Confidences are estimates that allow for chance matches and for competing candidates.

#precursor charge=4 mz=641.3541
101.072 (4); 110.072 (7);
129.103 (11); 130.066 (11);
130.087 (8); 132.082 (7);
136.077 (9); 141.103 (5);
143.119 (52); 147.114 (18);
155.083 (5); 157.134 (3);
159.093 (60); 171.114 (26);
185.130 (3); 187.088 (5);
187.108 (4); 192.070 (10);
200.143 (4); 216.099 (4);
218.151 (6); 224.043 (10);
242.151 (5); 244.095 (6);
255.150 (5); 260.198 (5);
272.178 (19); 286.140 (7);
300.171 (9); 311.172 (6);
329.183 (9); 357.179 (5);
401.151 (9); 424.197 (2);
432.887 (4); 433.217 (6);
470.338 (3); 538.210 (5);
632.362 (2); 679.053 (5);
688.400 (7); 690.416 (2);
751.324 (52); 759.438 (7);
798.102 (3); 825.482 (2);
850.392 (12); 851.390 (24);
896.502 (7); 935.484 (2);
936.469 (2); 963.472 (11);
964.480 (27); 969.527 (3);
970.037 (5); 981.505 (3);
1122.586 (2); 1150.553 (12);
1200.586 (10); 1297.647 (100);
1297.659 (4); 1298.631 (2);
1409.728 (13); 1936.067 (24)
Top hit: GLADGLVSGAAHSTADTVRPALQIIK via the M+1 peak [80%]
Measured neutral mass: 2561.387 Da (M+1 peak)
Interpreted peaks: imm(Q) at 101.07, imm(H) at 110.07, y1-H2O at 129.10, y1-NH3 at 130.09, a2 at 143.12, y1 at 147.11, b2 at 171.11, internal SGA at 216.10, b3 at 242.15, internal ADG at 244.10, y2 at 260.20, internal DGL at 286.14, a4 at 329.18, b4 at 357.18, y20^3+ at 679.05, y15^2+ at 825.48, y17^2+ at 896.50, y19 at 1936.07

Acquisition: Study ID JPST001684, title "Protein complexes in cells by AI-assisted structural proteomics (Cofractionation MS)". Organism: Bacillus subtilis subsp. subtilis str. 168. Conditions of this sample: strain: 168. Digest: trypsin. Measurements were performed with Q Exactive as the instrument.